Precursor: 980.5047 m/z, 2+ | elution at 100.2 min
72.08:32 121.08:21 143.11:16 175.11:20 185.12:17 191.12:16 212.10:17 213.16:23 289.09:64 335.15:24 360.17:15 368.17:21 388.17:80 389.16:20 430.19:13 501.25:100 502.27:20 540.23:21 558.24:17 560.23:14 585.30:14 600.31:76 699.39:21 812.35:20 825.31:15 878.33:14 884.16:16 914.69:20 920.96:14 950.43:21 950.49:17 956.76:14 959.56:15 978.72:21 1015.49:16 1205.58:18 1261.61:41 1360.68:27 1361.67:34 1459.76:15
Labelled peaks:
72.08 imm(V)
213.16 internal-VL
289.09 b2
335.15 y2
360.17 a3
388.17 b3
501.25 b4
585.30 y4
600.31 b5
699.39 b6
1261.61 y12
1360.68 y13
1459.76 y14
Proposed sequence: [+43.0058]-MNVLVVGGTGFIGSHLC[+57.0215]R
Assignment confidence: 40%
Measured neutral mass: 1958.995 Da

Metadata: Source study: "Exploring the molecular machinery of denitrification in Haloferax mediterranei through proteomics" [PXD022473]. The sample under study is from Haloferax mediterranei ATCC 33500. Sample conditions: strain: R-4 (ATCC 33500); material: membrane fraction (detergent micelles); genotype: wild type; treatment: anaerobic with 50 mM nitrate (denitrifying); time: 6 days anaerobic incubation; medium: 20% salt water with 0.5% yeast extract; extract: Triton X-100 solubilised membrane proteins; method: reversed-phase peptide LC, positive ESI QTOF, Auto MS/MS. Proteolysis: trypsin. Ions fragmented via CID.